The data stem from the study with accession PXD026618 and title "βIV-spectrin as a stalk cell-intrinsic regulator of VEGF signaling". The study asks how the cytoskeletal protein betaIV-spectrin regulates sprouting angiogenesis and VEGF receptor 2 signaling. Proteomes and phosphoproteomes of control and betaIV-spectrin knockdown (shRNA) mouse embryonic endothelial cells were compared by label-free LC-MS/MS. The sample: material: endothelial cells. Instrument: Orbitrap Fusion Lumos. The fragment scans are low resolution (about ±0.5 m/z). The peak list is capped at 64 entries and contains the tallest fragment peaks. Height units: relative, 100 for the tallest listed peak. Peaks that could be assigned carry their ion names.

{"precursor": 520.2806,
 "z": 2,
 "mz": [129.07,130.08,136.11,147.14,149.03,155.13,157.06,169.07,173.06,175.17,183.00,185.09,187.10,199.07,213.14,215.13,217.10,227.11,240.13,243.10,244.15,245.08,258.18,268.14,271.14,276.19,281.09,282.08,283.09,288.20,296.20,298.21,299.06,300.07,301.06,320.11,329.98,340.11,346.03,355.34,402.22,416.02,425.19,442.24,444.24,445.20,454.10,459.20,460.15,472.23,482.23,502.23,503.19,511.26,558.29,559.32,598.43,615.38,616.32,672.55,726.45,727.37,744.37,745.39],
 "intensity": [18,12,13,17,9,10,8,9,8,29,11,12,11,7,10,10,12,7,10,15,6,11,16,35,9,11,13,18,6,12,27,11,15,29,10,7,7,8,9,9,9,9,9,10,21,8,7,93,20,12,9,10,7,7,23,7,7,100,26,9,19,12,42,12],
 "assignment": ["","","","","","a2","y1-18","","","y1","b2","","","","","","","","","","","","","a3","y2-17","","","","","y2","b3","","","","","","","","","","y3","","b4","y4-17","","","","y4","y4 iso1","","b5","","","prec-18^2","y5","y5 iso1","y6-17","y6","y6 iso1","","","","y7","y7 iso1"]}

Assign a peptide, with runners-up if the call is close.
(-17.03)-QAIEGVGNLR
Match probability: 99%

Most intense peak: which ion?
The m/z 615.38 peak is y6, meaning the last 6 residues (GVGNLR), charge 1+.